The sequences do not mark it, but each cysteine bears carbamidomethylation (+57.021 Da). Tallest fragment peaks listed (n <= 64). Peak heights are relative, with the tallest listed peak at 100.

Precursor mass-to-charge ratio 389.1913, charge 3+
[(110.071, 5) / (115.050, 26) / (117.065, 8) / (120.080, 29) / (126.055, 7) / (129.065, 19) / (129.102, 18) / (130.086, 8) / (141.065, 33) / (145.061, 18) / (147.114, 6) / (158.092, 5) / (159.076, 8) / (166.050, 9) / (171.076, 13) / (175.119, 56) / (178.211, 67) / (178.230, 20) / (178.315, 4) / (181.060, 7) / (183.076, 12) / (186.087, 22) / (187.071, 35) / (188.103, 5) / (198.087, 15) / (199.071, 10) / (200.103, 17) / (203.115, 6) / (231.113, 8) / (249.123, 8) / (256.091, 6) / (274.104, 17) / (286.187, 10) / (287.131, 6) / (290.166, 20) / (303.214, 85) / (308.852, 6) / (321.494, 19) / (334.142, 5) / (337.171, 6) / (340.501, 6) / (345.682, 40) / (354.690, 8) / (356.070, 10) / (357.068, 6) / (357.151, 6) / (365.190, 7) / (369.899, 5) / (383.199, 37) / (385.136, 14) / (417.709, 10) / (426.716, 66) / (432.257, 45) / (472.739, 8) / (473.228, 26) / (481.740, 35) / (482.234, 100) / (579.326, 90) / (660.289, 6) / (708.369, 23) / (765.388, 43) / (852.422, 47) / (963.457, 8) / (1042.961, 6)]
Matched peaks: b2 (115.05) | int(SG-CO) (117.07) | imm(F) (120.08) | int(GA) (129.07) | int(SG) (145.06) | a3 (158.09) | int(GE-CO) (159.08) | y1 (175.12) | b3 (186.09) | int(GE) (187.07) | int(AQ) (200.10) | int(SGE-H2O) (256.09) | int(SGE) (274.10) | y2-NH3 (286.19) | y4²⁺ (290.17) | y2 (303.21) | int(GEF) (334.14) | y5-H2O²⁺ (345.68) | y5²⁺ (354.69) | y6²⁺ (383.20) | y7-H2O²⁺ (417.71) | y7²⁺ (426.72) | y3 (432.26) | y8-H2O²⁺ (481.74) | y8-NH3²⁺ (482.23) | y4 (579.33) | y5 (708.37) | y6 (765.39) | y7 (852.42) | y8-NH3 (963.46)
ID: GGAQSGEFEKR
Estimated confidence: 0.99
Elemental formula: C48H76N16O18
Calculated mass: 1164.5523 Da
Error: -0.2 ppm
Cleavages seen: 9 of 10
Source protein: Adenomatous polyposis coli protein (APC, P25054)
Location: 1677-1687
Species: Homo sapiens

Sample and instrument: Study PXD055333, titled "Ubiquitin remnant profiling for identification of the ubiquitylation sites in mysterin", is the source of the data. The sample was taken from Homo sapiens. Experimental condition: strain: HEK293T; material: cells; genotype: mysterin RING finger and RZ finger mutant (H4014N/H4509A) overexpression; extract: K-ε-GG ubiquitin remnant peptide enrichment. Peptides were generated by digestion with trypsin. The measurements used Orbitrap Fusion Lumos as the mass spectrometer and HCD for fragmentation.